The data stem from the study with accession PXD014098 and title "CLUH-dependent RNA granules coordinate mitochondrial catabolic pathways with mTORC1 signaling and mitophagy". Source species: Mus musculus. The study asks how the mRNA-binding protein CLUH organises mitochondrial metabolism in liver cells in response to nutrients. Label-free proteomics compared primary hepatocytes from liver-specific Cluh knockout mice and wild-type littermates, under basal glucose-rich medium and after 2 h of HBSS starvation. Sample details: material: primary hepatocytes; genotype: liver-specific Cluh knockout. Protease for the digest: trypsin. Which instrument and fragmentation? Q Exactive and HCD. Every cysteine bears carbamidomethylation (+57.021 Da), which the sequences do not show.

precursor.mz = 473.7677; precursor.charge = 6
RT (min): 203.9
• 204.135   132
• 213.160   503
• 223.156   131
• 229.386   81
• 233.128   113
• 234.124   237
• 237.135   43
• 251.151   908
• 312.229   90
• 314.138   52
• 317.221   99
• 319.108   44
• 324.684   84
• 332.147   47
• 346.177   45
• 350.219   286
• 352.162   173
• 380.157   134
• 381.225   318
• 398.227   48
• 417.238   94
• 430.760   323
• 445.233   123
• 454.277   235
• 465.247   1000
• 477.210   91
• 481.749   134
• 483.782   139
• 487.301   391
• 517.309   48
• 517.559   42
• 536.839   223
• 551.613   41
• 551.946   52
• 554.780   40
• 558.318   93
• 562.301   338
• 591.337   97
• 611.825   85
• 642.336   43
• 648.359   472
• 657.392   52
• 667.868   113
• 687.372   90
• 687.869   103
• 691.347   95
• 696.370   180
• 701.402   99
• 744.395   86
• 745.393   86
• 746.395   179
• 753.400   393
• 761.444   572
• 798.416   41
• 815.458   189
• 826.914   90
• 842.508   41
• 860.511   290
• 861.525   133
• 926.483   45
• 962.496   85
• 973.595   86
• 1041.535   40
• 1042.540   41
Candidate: LHVDPENFRLLGNM(ox)IVIVLGHHLGK
Conf.: high
Mods: oxidation on M14; Chemical formula: C129H209N37O33S; Monoisotopic mass: 2836.5534 Da; Bonds covered: 19 of 24; Order taken from the database: L1-H2, N7-R9, G24-K25
Peak identities: 204.135 (y2), 213.160 (internal-IV), 223.156 (a2), 233.128 (b4^2), 237.135 (internal-HV), 251.151 (b2), 312.229 (internal-VIV), 317.221 (y3), 319.108 (internal-GNM(ox)), 324.684 (y6^2), 332.147 (internal-GHH), 346.177 (b6^2), 350.219 (b3), 352.162 (internal-HVD), 381.225 (y7^2), 430.760 (y8^2), 445.233 (internal-LGHH), 454.277 (y4), 465.247 (b4), 487.301 (y9^2), 536.839 (y10^2), 551.613 (b14^3), 551.946 (b14^3 M+1), 554.780 (b9^2), 562.301 (b5), 591.337 (y5), 648.359 (y6), 667.868 (b11^2), 687.372 (b12-H2O^2), 687.869 (b12-NH3^2), 691.347 (b6), 696.370 (b12^2), 744.395 (b13-H2O^2), 753.400 (b13^2), 761.444 (y7), 826.914 (b14^2), 860.511 (y8), 973.595 (y9)